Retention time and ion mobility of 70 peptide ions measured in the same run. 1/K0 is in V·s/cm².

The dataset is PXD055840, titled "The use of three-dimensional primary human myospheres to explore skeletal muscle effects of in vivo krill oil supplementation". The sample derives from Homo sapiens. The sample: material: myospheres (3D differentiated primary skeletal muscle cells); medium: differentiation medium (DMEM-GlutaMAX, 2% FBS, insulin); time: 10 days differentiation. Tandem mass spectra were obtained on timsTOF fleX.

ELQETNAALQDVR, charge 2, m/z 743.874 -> 1/K0 0.956, RT 20.2 min
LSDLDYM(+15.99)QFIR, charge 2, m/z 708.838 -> 1/K0 0.965, RT 32.4 min
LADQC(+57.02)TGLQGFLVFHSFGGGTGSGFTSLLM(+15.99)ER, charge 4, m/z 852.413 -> 1/K0 1.080, RT 41.9 min
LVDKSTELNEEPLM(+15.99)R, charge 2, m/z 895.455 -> 1/K0 1.086, RT 17.6 min
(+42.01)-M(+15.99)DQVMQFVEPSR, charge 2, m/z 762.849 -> 1/K0 1.009, RT 34.2 min
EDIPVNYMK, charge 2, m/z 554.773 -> 1/K0 0.869, RT 22.4 min
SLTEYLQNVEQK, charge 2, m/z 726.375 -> 1/K0 0.992, RT 29.0 min
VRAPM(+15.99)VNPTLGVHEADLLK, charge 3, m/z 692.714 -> 1/K0 0.968, RT 25.4 min
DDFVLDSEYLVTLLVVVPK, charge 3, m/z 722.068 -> 1/K0 0.965, RT 42.2 min
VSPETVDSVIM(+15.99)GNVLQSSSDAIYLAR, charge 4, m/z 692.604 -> 1/K0 0.898, RT 39.1 min
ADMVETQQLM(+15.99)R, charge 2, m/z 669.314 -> 1/K0 0.930, RT 16.6 min
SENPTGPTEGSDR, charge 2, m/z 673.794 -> 1/K0 0.900, RT 6.7 min
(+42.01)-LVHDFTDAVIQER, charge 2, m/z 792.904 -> 1/K0 1.016, RT 26.0 min
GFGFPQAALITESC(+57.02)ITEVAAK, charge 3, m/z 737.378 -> 1/K0 0.950, RT 40.7 min
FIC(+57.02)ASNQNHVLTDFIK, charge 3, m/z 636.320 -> 1/K0 0.868, RT 30.0 min
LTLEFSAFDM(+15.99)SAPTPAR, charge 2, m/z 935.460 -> 1/K0 1.098, RT 34.7 min
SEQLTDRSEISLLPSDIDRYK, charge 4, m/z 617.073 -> 1/K0 0.867, RT 29.2 min
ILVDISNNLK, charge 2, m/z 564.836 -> 1/K0 0.890, RT 27.4 min
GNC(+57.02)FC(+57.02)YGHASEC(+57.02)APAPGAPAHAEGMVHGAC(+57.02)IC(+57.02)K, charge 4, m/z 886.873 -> 1/K0 1.025, RT 19.7 min
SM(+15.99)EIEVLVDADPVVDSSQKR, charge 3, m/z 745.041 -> 1/K0 0.965, RT 30.2 min
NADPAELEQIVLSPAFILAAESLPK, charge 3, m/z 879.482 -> 1/K0 1.113, RT 42.1 min
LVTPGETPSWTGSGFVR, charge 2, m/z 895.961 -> 1/K0 1.075, RT 31.0 min
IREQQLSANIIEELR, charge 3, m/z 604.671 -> 1/K0 0.855, RT 31.2 min
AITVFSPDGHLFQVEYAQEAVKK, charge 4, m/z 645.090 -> 1/K0 0.892, RT 32.3 min
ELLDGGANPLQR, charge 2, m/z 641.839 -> 1/K0 0.923, RT 25.0 min
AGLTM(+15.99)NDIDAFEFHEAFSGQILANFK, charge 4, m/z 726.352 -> 1/K0 0.937, RT 40.4 min
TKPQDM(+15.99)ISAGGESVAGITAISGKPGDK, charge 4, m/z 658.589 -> 1/K0 0.907, RT 22.3 min
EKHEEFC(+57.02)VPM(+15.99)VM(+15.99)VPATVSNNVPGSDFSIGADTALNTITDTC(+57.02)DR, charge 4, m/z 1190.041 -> 1/K0 1.053, RT 37.1 min
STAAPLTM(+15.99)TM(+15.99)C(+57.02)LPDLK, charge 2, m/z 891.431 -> 1/K0 1.073, RT 27.3 min
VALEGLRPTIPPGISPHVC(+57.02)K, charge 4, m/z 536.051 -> 1/K0 0.869, RT 27.8 min
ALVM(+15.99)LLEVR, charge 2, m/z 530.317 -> 1/K0 0.859, RT 33.2 min
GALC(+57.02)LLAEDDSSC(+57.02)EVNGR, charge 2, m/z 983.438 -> 1/K0 1.118, RT 28.0 min
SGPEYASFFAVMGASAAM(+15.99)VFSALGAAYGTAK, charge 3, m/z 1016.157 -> 1/K0 1.250, RT 42.2 min
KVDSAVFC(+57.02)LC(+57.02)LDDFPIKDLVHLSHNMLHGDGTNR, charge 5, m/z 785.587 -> 1/K0 0.959, RT 40.0 min
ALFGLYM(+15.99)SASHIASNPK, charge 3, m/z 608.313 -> 1/K0 0.862, RT 28.3 min
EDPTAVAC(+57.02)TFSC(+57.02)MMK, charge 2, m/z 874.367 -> 1/K0 1.059, RT 33.8 min
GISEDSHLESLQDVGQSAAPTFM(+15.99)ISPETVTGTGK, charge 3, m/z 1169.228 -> 1/K0 1.097, RT 32.9 min
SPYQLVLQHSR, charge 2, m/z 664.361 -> 1/K0 0.944, RT 21.4 min
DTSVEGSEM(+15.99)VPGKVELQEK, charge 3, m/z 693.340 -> 1/K0 0.941, RT 18.9 min
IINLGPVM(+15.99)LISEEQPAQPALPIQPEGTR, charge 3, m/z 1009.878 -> 1/K0 1.046, RT 39.8 min
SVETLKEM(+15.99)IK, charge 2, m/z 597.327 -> 1/K0 0.895, RT 14.2 min
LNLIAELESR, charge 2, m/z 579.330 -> 1/K0 0.874, RT 35.5 min
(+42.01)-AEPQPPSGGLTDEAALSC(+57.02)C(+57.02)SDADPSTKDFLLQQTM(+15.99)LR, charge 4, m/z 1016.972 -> 1/K0 1.147, RT 35.6 min
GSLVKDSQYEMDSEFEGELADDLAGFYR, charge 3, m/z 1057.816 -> 1/K0 1.044, RT 41.2 min
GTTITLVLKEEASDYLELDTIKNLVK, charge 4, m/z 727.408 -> 1/K0 0.956, RT 41.0 min
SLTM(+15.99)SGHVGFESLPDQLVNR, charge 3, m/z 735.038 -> 1/K0 0.886, RT 29.9 min
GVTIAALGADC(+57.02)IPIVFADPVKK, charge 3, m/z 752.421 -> 1/K0 1.033, RT 38.5 min
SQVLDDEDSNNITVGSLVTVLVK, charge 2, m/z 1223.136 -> 1/K0 1.261, RT 41.7 min
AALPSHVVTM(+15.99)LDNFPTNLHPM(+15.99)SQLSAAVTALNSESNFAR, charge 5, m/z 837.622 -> 1/K0 1.017, RT 36.5 min
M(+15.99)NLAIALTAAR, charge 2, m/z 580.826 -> 1/K0 0.881, RT 27.4 min
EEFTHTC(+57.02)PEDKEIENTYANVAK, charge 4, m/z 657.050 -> 1/K0 0.918, RT 21.8 min
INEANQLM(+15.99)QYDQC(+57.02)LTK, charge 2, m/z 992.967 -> 1/K0 1.104, RT 25.5 min
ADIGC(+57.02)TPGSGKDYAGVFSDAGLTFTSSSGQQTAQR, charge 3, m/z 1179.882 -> 1/K0 1.117, RT 32.0 min
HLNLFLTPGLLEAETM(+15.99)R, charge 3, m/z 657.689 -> 1/K0 0.934, RT 36.5 min
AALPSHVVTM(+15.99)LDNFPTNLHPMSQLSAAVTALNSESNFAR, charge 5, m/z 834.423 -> 1/K0 1.014, RT 39.8 min
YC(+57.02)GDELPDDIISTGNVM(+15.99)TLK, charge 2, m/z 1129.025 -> 1/K0 1.215, RT 32.7 min
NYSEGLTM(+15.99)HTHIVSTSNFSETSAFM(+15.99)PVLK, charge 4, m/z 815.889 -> 1/K0 1.009, RT 28.9 min
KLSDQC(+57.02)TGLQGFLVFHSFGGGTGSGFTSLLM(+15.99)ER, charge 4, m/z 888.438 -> 1/K0 1.096, RT 40.2 min
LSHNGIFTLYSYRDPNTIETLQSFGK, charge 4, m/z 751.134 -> 1/K0 0.966, RT 34.1 min
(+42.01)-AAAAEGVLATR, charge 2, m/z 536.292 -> 1/K0 0.879, RT 29.2 min
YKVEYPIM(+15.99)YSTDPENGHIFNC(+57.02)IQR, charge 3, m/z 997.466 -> 1/K0 1.017, RT 28.8 min
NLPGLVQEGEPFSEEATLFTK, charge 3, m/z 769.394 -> 1/K0 1.002, RT 38.6 min
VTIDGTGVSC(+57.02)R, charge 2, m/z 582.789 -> 1/K0 0.863, RT 15.6 min
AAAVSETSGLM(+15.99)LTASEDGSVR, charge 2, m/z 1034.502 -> 1/K0 1.157, RT 39.7 min
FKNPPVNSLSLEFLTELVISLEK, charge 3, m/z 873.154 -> 1/K0 1.068, RT 42.1 min
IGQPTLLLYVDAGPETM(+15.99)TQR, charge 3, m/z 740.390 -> 1/K0 0.950, RT 35.7 min
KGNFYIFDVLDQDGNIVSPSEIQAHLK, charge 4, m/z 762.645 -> 1/K0 0.957, RT 39.4 min
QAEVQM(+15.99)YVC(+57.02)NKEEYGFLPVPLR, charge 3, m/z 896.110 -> 1/K0 0.974, RT 33.9 min
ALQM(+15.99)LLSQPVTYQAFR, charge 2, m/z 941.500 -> 1/K0 1.136, RT 34.4 min
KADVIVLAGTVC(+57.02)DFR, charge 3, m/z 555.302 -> 1/K0 0.868, RT 30.7 min